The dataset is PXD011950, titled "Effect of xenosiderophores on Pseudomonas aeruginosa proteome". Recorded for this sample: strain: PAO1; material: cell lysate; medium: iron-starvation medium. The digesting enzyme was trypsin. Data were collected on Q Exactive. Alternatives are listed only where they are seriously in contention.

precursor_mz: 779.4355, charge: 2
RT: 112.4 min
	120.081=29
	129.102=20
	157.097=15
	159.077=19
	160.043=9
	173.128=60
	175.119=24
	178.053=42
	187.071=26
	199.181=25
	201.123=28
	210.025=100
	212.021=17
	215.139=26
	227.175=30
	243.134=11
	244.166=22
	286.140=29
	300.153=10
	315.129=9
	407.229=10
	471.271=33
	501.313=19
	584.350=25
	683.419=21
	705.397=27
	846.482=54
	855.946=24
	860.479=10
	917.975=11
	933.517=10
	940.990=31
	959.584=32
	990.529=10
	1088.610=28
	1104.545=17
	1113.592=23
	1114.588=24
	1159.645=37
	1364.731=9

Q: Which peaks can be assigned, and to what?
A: 175.119 is y1+ +R, 471.271 is y4+ +PQA, 584.350 is y5+ +L, 683.419 is y6+ +V, 846.482 is y7+ +Y, 1088.610 is y9+ +EL, 1159.645 is y10+ +A, 157.097 is b2+ +VG, 286.140 is b3+ +E, 129.102 is a2+, 300.153 is internal GEI

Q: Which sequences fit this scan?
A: VGEIAELYVLPQAR
Reliability: confident